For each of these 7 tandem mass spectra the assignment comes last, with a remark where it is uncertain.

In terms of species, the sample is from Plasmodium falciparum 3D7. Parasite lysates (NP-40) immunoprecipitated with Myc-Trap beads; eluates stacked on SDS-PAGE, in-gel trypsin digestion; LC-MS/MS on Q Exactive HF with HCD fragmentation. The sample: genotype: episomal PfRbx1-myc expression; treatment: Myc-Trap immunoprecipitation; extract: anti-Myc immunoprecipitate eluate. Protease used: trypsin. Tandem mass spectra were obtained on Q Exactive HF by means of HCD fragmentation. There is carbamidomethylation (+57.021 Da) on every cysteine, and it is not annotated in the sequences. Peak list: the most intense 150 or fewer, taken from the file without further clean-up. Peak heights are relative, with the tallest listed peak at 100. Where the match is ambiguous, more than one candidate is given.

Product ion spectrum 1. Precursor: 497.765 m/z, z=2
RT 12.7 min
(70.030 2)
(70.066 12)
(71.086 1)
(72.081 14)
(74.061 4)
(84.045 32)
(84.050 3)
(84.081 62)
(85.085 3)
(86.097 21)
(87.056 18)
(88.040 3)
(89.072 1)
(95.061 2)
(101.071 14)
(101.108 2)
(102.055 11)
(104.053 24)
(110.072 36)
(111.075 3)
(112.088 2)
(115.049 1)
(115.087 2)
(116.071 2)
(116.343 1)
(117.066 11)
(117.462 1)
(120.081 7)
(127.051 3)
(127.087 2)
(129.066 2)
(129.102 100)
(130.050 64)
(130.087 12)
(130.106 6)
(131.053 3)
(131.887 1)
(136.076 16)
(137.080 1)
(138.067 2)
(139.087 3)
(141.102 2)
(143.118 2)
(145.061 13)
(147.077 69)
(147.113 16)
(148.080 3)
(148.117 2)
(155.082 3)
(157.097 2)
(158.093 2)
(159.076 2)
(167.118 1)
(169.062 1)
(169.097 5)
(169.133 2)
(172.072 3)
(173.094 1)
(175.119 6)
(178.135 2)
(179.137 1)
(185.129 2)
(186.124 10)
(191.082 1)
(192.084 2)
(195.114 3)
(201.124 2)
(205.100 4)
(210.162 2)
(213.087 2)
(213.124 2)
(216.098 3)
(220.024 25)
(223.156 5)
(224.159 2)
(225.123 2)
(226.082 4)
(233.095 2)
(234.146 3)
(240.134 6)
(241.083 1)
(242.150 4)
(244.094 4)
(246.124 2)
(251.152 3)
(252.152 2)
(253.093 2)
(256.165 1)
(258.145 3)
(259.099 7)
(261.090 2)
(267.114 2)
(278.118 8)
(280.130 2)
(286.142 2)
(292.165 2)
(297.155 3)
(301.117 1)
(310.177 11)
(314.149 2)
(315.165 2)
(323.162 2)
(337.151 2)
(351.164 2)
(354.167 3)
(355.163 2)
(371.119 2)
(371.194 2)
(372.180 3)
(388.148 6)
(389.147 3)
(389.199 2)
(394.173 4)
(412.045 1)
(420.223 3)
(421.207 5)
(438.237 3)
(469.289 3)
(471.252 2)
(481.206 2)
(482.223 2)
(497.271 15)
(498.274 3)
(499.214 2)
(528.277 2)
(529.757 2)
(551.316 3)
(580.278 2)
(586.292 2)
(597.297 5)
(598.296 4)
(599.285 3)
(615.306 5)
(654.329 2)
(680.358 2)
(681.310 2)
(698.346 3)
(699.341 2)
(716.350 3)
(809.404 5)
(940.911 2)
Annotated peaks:
147.11,y1
310.18,y2
438.24,y3
551.32,y4
680.36,y5
809.40,y6
186.12,b2
315.17,b3
129.10,y1-H2O
130.09,y1-NH3
292.17,y2-H2O
420.22,y3-H2O
421.21,y3-NH3
169.10,b2-NH3
297.16,b3-H2O
84.05,imm(E-H2O)
84.08,imm(K-NH3)
86.10,imm(L/I)
101.07,imm(Q)
101.11,imm(K)
102.06,imm(E)
136.08,imm(Y)
85.09,imm(K-NH3) isotope
130.11,y1-H2O isotope
137.08,imm(Y) isotope
148.12,y1 isotope
Candidates, best first:
1. GKEEIQYK: 0.90

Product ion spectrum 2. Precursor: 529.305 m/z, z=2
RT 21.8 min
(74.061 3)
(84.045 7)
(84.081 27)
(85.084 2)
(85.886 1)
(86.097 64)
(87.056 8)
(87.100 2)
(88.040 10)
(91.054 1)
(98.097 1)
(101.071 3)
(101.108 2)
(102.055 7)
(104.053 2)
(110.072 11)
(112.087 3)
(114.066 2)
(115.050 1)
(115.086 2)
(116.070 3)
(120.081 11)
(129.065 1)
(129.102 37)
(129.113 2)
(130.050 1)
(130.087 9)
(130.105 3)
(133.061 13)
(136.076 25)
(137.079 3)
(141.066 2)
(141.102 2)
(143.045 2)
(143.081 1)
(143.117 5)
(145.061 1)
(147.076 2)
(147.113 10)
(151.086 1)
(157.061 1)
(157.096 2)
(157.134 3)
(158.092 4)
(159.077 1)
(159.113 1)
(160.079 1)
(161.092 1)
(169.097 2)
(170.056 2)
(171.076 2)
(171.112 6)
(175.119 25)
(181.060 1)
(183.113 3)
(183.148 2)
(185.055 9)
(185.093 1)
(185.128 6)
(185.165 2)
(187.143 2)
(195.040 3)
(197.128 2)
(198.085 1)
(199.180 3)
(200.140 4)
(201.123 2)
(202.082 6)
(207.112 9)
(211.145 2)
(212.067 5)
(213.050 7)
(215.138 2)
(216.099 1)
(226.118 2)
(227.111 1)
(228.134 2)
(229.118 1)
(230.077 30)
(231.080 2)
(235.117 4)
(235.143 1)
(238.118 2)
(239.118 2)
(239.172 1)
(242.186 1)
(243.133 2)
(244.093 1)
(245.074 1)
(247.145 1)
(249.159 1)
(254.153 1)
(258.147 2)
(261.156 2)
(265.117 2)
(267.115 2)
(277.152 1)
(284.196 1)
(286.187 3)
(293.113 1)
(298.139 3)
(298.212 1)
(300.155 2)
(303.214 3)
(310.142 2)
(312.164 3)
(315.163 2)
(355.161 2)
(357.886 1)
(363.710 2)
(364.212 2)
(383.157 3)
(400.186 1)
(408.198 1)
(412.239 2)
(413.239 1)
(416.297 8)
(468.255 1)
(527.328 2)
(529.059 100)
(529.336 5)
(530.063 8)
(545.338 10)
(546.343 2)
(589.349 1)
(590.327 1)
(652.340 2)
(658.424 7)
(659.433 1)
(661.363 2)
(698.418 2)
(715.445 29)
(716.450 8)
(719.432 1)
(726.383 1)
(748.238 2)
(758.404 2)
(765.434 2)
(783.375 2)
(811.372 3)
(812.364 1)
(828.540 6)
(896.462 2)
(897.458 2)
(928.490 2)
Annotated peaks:
175.12,y1
303.21,y2
416.30,y3
545.34,y4
658.42,y5
715.45,y6
230.08,b2
400.19,b4
158.09,y1-NH3
286.19,y2-NH3
527.33,y4-H2O
698.42,y6-NH3
212.07,b2-H2O
213.05,b2-NH3
383.16,b4-NH3
88.04,a1
202.08,a2
315.16,a3
143.12,int LG-CO
171.11,int LG
200.14,int NL-CO
215.14,int LE-CO
228.13,int NL
242.19,int LK
243.13,int LE
284.20,int LGL
300.16,int GLE
413.24,int LGLE
84.05,imm(E-H2O)
84.08,imm(K-NH3)
86.10,imm(L/I)
87.06,imm(N)
101.11,imm(K)
102.06,imm(E)
112.09,imm(R-NH3)
129.11,imm(R)
85.08,imm(K-NH3) isotope
87.10,imm(L/I) isotope
231.08,b2 isotope
546.34,y4 isotope
716.45,y6 isotope
Candidates, best first:
1. DNLGLELKR: 0.99

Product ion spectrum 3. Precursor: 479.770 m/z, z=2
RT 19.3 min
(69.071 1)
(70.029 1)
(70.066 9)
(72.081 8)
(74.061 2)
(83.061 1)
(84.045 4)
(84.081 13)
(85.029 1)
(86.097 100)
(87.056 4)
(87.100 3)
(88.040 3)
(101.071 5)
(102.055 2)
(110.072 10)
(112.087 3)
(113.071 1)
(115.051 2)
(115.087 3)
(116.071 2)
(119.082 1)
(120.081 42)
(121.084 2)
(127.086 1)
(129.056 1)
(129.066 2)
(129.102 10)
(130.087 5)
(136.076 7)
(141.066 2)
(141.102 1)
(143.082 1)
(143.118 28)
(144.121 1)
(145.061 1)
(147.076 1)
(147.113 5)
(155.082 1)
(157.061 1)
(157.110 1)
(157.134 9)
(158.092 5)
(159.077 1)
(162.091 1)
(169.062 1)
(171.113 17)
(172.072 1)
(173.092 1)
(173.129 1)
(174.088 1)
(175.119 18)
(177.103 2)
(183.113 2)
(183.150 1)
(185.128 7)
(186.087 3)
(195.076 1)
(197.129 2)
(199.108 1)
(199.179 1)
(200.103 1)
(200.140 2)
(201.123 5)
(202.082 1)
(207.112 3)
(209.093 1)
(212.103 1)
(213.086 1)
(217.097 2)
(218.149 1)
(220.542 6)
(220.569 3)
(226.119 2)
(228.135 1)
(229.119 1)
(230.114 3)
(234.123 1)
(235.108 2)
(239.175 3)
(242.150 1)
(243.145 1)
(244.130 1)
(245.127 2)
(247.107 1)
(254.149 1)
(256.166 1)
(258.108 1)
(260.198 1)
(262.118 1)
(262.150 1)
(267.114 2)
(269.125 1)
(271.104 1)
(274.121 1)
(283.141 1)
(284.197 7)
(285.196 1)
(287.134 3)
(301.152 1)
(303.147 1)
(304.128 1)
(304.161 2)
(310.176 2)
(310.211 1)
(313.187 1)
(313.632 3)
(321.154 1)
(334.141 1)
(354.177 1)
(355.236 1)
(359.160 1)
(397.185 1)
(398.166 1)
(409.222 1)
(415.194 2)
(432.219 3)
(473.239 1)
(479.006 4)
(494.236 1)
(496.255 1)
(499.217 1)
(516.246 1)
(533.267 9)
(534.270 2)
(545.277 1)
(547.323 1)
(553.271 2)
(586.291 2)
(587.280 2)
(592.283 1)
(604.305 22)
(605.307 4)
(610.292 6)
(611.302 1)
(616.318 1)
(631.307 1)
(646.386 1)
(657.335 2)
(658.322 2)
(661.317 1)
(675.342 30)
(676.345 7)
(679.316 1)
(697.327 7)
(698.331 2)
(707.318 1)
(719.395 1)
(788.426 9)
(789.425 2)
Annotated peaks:
175.12,y1
304.16,y2
432.22,y3
533.27,y4
604.31,y5
675.34,y6
788.43,y7
171.11,b2
284.20,b3
355.24,b4
157.11,y1-H2O
158.09,y1-NH3
287.13,y2-NH3
415.19,y3-NH3
516.25,y4-NH3
586.29,y5-H2O
587.28,y5-NH3
657.34,y6-H2O
658.32,y6-NH3
143.12,a2
115.09,int AA-CO
143.08,int AA
155.08,int AT-H2O
157.13,int LA-CO
173.09,int AT
185.13,int LA
212.10,int TQ-H2O
226.12,int AAT-H2O
230.11,int TQ
244.13,int AAT
256.17,int LAA
258.11,int QE
283.14,int ATQ-H2O
301.15,int ATQ
74.06,imm(T)
84.05,imm(E-H2O)
86.10,imm(L/I)
101.07,imm(Q)
102.06,imm(E)
112.09,imm(R-NH3)
87.10,imm(L/I) isotope
144.12,a2 isotope
534.27,y4 isotope
605.31,y5 isotope
676.35,y6 isotope
789.43,y7 isotope
Candidates, best first:
1. GLLAATQER: 0.99

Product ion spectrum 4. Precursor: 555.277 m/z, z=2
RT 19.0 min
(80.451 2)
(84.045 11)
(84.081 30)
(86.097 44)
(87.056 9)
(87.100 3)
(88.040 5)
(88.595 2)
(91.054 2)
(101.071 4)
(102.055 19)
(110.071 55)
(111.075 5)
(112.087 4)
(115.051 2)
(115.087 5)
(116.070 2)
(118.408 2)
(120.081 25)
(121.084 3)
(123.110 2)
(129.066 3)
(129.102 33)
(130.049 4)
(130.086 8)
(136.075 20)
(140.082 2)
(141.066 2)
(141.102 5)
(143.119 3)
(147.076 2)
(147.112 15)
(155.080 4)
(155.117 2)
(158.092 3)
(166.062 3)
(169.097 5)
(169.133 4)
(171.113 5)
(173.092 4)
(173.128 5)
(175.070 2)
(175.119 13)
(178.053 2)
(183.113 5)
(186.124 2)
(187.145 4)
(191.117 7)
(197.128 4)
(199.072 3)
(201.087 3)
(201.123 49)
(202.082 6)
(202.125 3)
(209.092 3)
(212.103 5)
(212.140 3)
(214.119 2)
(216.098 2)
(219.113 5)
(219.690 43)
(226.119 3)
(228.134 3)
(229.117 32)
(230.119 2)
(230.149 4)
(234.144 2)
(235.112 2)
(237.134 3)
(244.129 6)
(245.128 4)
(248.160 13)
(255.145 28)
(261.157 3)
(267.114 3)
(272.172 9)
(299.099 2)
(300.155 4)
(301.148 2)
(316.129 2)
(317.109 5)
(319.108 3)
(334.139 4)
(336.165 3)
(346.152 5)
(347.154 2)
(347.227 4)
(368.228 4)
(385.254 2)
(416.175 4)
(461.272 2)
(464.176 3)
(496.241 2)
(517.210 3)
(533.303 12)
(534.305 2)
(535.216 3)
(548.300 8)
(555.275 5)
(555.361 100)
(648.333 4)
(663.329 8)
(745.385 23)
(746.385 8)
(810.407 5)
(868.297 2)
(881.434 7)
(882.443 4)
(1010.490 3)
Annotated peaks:
147.11,y1
248.16,y2
347.23,y3
461.27,y4
548.30,y5
663.33,y6
881.43,y8
229.12,b2
300.16,b3
129.10,y1-H2O
130.09,y1-NH3
230.15,y2-H2O
201.12,a2
555.28,prec++
299.10,int DSN-H2O
301.15,int SNV
317.11,int DSN
334.14,int AFD
416.18,int DSNV
464.18,int FDSN
84.05,imm(E-H2O)
84.08,imm(K-NH3)
87.06,imm(N)
88.04,imm(D)
102.06,imm(E)
120.08,imm(F)
121.08,imm(F) isotope
202.13,a2 isotope
230.12,b2 isotope
882.44,y8 isotope
Candidates, best first:
1. VEAFDSNVTK: 0.99

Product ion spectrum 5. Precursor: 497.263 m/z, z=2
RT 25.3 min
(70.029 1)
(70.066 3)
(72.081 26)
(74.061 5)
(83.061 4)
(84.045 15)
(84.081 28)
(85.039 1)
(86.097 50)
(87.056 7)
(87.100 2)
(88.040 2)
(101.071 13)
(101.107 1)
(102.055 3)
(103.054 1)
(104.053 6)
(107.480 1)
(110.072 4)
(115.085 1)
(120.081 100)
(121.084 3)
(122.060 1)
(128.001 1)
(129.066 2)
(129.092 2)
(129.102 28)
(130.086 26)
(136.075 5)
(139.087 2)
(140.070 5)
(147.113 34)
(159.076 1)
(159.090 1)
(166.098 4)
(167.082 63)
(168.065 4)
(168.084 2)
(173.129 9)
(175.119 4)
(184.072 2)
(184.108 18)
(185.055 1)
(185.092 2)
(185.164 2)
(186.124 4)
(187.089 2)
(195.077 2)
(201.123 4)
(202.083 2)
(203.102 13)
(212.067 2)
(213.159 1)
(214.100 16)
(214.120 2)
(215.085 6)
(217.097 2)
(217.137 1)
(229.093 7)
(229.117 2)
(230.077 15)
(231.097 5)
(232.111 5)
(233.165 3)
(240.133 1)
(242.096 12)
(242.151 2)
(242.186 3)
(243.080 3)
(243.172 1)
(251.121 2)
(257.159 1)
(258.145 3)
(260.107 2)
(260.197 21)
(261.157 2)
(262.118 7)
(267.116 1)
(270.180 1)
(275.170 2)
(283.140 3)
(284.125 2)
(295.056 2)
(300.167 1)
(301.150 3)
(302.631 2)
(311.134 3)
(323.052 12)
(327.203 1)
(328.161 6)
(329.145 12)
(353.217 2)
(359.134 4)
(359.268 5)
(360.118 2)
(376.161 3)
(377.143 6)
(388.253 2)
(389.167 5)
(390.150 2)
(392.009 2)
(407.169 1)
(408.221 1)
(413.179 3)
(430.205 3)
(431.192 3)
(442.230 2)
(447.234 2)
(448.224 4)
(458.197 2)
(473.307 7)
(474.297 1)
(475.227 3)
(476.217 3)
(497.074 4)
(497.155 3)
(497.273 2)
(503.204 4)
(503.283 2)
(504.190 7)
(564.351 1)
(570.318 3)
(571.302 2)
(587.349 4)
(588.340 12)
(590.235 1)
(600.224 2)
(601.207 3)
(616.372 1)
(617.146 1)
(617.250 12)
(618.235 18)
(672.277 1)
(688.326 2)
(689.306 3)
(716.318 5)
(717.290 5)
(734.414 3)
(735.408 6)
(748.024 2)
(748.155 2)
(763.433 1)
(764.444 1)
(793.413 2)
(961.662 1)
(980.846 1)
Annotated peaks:
147.11,y1
275.17,y2
388.25,y3
503.28,y4
616.37,y5
763.43,y6
231.10,b2
129.10,y1-H2O
130.09,y1-NH3
257.16,y2-H2O
258.15,y2-NH3
74.06,a1
203.10,a2
84.05,imm(E-H2O)
84.08,imm(K-NH3)
86.10,imm(L/I)
88.04,imm(D)
101.07,imm(Q)
101.11,imm(K)
102.06,imm(E)
120.08,imm(F)
87.10,imm(L/I) isotope
121.08,imm(F) isotope
Candidates, best first:
1. TEFIDLQK: 0.75

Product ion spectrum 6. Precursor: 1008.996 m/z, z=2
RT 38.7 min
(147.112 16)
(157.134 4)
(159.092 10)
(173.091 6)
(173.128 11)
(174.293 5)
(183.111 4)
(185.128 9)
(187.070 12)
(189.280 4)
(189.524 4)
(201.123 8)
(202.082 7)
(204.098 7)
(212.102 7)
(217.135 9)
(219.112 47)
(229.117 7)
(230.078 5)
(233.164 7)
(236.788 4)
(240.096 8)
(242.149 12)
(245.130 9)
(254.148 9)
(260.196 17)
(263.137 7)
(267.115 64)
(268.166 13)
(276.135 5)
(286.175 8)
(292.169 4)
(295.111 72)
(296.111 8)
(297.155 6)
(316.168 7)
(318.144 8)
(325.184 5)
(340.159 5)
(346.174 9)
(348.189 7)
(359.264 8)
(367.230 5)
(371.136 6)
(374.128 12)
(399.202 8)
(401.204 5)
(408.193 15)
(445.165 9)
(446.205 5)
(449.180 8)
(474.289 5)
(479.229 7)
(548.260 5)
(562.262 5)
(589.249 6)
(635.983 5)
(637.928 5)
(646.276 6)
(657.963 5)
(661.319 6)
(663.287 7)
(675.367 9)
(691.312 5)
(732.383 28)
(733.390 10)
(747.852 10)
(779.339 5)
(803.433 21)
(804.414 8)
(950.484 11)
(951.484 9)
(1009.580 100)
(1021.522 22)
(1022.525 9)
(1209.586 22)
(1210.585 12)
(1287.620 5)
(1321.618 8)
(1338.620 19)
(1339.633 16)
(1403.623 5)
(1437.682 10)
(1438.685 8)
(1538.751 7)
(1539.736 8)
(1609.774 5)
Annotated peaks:
147.11,y1
260.20,y2
359.26,y3
474.29,y4
675.37,y6
732.38,y7
803.43,y8
950.48,y9
1021.52,y10
1209.59,y12
1338.62,y13
1437.68,y14
1538.75,y15
1609.77,y16
295.11,b2
408.19,b3
479.23,b4
1321.62,y13-NH3
562.26,b5-H2O
267.12,a2
157.13,int IA-CO
173.09,int AT
173.13,int TV-CO
183.11,int TV-H2O
185.13,int IA
187.07,int EG
201.12,int TV
202.08,int SN
217.14,int MI-CO
219.11,int AF
229.12,int VE
245.13,int MI
268.17,int IAT-H2O
276.14,int FAG
286.18,int IAT
316.17,int MIA
374.13,int GSND
401.20,int ATVE
296.11,b2 isotope
733.39,y7 isotope
951.48,y9 isotope
1022.53,y10 isotope
1210.59,y12 isotope
1339.63,y13 isotope
1438.69,y14 isotope
Candidates, best first:
1. YMIATVEGMAFAGSNDVLK: 0.99

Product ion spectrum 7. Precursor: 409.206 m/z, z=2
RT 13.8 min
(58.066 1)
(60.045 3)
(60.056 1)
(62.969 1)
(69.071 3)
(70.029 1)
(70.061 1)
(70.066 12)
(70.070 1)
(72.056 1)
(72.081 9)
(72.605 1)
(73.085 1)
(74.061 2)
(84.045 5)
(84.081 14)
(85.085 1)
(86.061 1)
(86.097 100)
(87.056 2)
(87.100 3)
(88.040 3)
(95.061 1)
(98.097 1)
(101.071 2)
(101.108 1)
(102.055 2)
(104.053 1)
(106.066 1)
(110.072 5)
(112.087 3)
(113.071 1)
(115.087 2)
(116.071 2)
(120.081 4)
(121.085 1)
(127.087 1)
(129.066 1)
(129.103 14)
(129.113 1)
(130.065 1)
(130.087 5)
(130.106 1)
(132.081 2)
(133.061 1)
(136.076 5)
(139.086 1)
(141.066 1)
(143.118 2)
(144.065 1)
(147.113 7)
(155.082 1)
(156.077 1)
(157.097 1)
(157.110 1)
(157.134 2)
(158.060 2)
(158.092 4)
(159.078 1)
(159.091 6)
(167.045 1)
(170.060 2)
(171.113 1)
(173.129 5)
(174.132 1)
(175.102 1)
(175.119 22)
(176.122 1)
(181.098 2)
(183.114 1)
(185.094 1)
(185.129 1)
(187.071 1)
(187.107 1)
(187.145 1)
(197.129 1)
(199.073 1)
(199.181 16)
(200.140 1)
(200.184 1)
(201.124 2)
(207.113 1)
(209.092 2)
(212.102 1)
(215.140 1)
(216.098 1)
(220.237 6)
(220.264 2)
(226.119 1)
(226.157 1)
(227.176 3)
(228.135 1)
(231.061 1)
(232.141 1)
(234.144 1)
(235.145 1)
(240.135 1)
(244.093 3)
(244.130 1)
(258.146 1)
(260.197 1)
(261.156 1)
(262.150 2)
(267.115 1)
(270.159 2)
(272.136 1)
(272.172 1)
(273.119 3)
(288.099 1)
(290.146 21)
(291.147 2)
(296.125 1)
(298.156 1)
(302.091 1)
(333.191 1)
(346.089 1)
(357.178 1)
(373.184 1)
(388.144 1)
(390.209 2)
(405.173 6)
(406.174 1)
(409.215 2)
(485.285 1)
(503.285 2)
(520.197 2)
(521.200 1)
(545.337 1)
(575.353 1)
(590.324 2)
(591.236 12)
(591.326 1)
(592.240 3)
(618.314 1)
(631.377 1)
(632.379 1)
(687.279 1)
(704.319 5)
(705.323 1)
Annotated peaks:
175.12,y1
290.15,y2
405.17,y3
520.20,y4
591.24,y5
296.13,y5++
704.32,y6
227.18,b2
157.11,y1-H2O
158.09,y1-NH3
272.14,y2-H2O
273.12,y2-NH3
388.14,y3-NH3
199.18,a2
157.13,int LA-CO
159.08,int AD-CO
185.13,int LA
187.07,int AD
231.06,int DD
346.09,int DDD
86.10,imm(L/I)
88.04,imm(D)
112.09,imm(R-NH3)
129.11,imm(R)
87.10,imm(L/I) isotope
176.12,y1 isotope
200.18,a2 isotope
291.15,y2 isotope
406.17,y3 isotope
521.20,y4 isotope
592.24,y5 isotope
705.32,y6 isotope
Candidates, best first:
1. ILADDDR: 0.99